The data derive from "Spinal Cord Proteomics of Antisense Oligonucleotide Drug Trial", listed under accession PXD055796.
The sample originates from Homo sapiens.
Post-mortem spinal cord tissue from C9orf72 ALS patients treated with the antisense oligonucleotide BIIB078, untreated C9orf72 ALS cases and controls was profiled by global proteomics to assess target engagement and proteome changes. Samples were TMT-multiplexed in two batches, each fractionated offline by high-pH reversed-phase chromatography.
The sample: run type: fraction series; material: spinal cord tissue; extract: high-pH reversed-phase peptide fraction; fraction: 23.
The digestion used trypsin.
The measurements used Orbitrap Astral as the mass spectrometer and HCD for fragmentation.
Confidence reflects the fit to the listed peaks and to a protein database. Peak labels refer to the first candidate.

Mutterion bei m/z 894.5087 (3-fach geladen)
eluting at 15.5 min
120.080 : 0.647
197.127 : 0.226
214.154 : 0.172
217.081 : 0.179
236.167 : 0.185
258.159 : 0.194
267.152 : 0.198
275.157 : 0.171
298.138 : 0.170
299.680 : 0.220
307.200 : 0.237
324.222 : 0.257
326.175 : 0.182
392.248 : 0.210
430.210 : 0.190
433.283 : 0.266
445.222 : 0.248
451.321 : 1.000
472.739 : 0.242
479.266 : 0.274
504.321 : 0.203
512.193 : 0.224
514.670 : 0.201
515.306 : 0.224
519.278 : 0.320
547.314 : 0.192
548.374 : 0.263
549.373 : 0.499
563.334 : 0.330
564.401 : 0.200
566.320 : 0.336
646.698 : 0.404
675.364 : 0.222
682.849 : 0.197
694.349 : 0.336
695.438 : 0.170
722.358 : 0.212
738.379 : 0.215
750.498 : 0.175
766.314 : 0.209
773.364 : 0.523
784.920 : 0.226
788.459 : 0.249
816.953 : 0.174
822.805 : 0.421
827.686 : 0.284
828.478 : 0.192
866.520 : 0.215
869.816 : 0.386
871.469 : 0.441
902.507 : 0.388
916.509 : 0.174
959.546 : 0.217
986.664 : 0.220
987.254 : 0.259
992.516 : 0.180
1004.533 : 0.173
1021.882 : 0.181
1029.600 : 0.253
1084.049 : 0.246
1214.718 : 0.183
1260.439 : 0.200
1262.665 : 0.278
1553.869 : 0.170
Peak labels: y1 = 451.321; b2 = 547.314; y2 = 564.401; y3 = 750.498; b4 = 788.459; b5 = 916.509; b6 = 1029.600
Peptide call: (+304.21)-QNLQQLNSDISAITTWLK(+304.21)
Posterior probability: 90%
Chemical formula: C107[13C]14H199N27[15N]4O36
Theoretical neutral mass: 2680.5045 Da
Mass error: -0.1 ppm
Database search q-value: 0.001
Species: Homo sapiens
Observed mass: 2680.504 Da